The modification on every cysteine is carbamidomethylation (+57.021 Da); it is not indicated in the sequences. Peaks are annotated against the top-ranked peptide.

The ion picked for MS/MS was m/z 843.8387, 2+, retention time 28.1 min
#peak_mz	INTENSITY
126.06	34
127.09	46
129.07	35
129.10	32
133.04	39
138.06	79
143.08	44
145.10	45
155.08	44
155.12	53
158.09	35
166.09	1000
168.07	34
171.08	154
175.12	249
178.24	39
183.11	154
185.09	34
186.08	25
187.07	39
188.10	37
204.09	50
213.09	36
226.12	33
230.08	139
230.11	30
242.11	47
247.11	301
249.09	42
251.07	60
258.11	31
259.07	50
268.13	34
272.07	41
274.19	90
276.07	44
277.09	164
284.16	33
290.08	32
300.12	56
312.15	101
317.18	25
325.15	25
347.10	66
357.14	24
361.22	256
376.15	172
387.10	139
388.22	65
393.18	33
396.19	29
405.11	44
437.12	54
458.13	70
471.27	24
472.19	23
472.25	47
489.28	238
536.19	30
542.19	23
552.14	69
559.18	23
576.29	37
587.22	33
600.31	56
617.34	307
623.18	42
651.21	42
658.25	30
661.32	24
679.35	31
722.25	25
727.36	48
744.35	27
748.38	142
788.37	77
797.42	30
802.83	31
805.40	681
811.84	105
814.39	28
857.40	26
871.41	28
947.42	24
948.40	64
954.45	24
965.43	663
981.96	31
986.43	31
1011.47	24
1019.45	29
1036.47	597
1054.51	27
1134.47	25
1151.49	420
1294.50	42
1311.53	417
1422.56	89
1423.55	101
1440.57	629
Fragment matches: y1 175.12 | y2 274.19 | y3 361.22 | y4 489.28 | y5 617.34 | y6 748.38 | y7 805.40 | y8 965.43 | y9 1036.47 | y10 1151.49 | y11 1311.53 | y12 1440.57 | b2 247.11 | b3 376.15 | b4 536.19 | b5 651.21 | b6 722.25 | y1-NH3 158.09 | y4-H2O 471.27 | y4-NH3 472.25 | y5-NH3 600.31 | y7-NH3 788.37 | y8-H2O 947.42 | y8-NH3 948.40 | y9-NH3 1019.45 | y10-NH3 1134.47 | y11-NH3 1294.50 | y12-H2O 1422.56 | b2-CH4SO 183.11 | b3-CH4SO 312.15 | b4-CH4SO 472.19 | b5-CH4SO 587.22 | b6-CH4SO 658.25 | parent-CH4SO(2+) 811.84 | internal DA 187.07 | internal M[+15.9949]E-CO 249.09 | internal M[+15.9949]E-H2O 259.07 | internal EC-H2O 272.07 | internal CD 276.07 | internal M[+15.9949]E 277.09 | internal EC 290.08 | internal CDA 347.10 | internal ECD-H2O 387.10 | internal ECD 405.11 | internal M[+15.9949]EC 437.12 | internal M[+15.9949]ECD 552.14 | imm. C(cam) 133.04 | y12-H2O+i 1423.55
Candidates:
1) VM[+15.9949]ECDACGMQQSVR (confident)
Modified residues: oxidation on M2; Molecular formula: C63H107N21O25S4; Theoretical neutral mass: 1685.6630 Da; Intensity explained: 70%; Protein: Cartilage oligomeric matrix protein (COMP, P49747); Location: 66-79; Species: Homo sapiens; Termini: one end was not made by the enzyme; Residues whose order the peaks leave open: V1-M2

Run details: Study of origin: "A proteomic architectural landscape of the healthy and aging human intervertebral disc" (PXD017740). In terms of species, the sample is from Homo sapiens. Pulverised disc tissue extracted with 4M GuHCl, ethanol precipitated, reduced/alkylated, trypsin/LysC digested, high-pH reversed-phase fractionated into 4 fractions; nanoLC C18 50 cm, Orbitrap Fusion Lumos, positive DDA, HCD, label-free MaxQuant LFQ. Recorded for this sample: material: intervertebral disc; extract: 4M guanidine hydrochloride extract, tryptic peptides; fraction: high pH reversed-phase fraction 2. Proteins were cut into peptides with trypsin. The fragmentation method was HCD, and the measurements were made on Orbitrap Fusion Lumos.